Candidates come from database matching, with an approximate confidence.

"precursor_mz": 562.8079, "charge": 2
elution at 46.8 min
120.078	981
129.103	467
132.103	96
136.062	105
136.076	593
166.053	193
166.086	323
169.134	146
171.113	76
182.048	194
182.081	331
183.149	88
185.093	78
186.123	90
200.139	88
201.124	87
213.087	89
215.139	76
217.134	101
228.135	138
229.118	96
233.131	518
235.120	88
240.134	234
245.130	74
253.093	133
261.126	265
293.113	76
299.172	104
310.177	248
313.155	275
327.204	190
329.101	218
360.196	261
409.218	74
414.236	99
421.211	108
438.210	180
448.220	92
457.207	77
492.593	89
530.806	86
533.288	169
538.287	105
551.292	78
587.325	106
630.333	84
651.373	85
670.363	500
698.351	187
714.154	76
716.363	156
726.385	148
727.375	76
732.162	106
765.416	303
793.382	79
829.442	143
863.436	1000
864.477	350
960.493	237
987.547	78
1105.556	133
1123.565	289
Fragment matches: {"imm. Y": 136.076, "y1": 182.081, "a2": 233.131, "b2": 261.126, "y2": 310.177, "int LVN": 327.204, "b3": 360.196, "y3-H2O": 421.211, "b4-NH3": 457.207, "prec-CH4SO++": 530.806, "y4": 538.287, "b5": 587.325, "y5": 651.373, "y6": 765.416, "y7": 864.477}
Likeliest peptide: M[Oxidation]LVNIVEKY
Reliability: very strong
PTMs: oxidation on M1
Formula: C51H85N11O15S
Calculated monoisotopic mass: 1123.5947 Da
Error: +5.8 ppm
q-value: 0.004
Species: Homo sapiens

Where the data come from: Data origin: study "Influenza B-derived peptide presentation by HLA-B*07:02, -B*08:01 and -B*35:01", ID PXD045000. The sample derives from Homo sapiens. Experimental condition: strain: C1R.B*35:01; material: B-lymphoblastoid cells; genotype: transfected with HLA-B*35:01; treatment: uninfected; extract: HLA class I peptides immunopurified with W6/32 antibody; fraction: pool 5. Protease digestion: not performed. MS/MS acquired on Q Exactive.